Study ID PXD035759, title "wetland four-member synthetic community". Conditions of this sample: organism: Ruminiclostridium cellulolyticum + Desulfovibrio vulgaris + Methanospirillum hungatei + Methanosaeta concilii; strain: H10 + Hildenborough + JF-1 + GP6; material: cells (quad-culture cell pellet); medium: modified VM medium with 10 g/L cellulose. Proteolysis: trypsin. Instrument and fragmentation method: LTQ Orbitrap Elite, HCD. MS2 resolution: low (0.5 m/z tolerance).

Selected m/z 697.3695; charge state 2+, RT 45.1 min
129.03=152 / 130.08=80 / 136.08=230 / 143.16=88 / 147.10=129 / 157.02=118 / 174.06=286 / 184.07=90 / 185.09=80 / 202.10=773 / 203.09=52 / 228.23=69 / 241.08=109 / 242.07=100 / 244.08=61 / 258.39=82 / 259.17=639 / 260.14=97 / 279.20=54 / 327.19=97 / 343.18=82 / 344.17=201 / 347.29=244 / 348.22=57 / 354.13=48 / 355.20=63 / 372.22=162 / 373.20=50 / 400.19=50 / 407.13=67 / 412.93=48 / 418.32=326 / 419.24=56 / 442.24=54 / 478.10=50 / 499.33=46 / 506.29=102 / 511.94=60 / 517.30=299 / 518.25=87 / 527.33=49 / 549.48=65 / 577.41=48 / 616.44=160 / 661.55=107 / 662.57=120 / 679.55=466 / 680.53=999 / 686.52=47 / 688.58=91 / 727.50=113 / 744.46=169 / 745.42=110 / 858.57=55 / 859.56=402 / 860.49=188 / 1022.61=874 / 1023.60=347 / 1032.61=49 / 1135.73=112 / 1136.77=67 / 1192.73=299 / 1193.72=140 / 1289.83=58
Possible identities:
1. NSGLYDQVVASLK (very high, 99%)
Calculated monoisotopic mass: 1392.7249 Da | Mass error: -0.3 ppm | Precursor neutral mass: 1392.724 Da
Labelled peaks:
- 1022.61: y_9+
- 202.10: b_2+
- 259.17: b_3+
- 859.56: y_8+
- 1023.60: y_9+ isotope
- 418.32: y_4+
- 517.30: b_5-H2O+ or y_5+
- 1192.73: y_11+
- 174.06: a_2+
- 347.29: y_3+
- 136.08: immonium Y
- 344.17: a_4+
- 860.49: y_8+ isotope
- 744.46: y_7+
- 372.22: b_4+
- 616.44: y_6+
- 1193.72: y_11+ isotope
- 147.10: y_1+
- 727.50: y_7-NH3+
- 1135.73: y_10+
- 241.08: b_3-H2O+
- 688.58: precursor-H2O++
- 184.07: b_2-H2O+
- 1136.77: y_10+ isotope
- 355.20: b_4-NH3+
- 511.94: y_9++
- 419.24: y_4+ isotope
- 373.20: b_4+ isotope
- 354.13: b_4-H2O+
- 499.33: y_5-H2O+